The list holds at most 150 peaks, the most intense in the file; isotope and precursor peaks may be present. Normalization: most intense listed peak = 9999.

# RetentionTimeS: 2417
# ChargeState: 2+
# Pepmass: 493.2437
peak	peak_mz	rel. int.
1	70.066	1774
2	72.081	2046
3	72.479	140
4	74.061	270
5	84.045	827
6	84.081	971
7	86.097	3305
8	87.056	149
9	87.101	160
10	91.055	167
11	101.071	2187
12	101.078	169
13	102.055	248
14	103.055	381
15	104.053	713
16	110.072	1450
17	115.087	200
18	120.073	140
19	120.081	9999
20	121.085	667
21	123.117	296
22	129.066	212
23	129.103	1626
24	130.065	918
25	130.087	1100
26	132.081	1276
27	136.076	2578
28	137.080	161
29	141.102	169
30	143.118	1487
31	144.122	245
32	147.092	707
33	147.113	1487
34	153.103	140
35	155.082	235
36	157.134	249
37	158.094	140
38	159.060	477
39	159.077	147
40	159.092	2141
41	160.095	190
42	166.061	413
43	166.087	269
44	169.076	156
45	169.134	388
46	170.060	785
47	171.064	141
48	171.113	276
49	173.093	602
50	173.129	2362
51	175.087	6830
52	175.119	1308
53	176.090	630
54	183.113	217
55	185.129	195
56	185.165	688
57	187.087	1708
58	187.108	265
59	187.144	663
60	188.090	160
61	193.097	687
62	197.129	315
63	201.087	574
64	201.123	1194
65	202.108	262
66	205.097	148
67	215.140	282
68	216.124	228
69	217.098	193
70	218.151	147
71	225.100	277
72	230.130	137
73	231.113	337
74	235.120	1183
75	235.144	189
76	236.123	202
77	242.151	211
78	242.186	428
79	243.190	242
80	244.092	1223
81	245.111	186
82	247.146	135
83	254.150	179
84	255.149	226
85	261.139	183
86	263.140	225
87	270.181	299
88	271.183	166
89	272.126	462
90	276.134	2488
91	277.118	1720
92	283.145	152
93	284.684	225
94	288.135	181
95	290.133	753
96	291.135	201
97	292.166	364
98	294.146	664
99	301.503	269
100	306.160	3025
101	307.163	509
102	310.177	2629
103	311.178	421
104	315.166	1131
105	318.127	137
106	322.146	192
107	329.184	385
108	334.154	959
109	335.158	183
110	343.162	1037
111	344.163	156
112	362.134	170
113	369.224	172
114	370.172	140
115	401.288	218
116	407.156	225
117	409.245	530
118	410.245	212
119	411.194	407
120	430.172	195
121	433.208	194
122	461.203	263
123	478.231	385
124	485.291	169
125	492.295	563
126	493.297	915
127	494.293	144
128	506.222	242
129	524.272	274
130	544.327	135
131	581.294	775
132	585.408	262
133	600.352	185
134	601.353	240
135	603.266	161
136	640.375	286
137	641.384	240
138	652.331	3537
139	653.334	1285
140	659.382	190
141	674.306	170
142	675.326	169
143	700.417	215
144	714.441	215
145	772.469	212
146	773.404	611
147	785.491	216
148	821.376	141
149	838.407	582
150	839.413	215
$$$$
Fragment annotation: y1 +K (147.113), y2 +Y (310.177), y3 +V (409.245), y4 +D (524.272), y5 +G (581.294), y6 +A (652.331), y7 +W (838.407), b2 +FW (334.154), y1-H2O (129.103), y1-NH3 (130.087), y2-H2O (292.166), y7-NH3^2+ (411.194), a2 (306.160), internal AGD (244.092), internal GDV (272.126), internal AGDV (343.162), internal WAGD (430.172), immonium V (72.081), immonium K-NH3 (84.081), immonium F (120.081), immonium Y (136.076), immonium W (159.092), immonium F iso1 (121.085), immonium Y iso1 (137.080), immonium W iso1 (160.095), a2 iso1 (307.163), y2 iso1 (311.178), b2 iso1 (335.158), internal AGDV iso1 (344.163), y3 iso1 (410.245), y6 iso1 (653.334), y7 iso1 (839.413)
Interpretation: FWAGDVYK
Confidence: 99%
Modified residues: none
Formula: C49H64N10O12
Precursor error: +2.4 ppm
Intensity explained: 40%
Bond coverage: 7 of 7
Observed mass: 984.473 Da

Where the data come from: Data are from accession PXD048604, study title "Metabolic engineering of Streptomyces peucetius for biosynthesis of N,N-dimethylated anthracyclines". The specimen is from Streptomyces peucetius subsp. caesius. Digestion of the proteins employed trypsin. Acquisition: HCD on Q Exactive HF.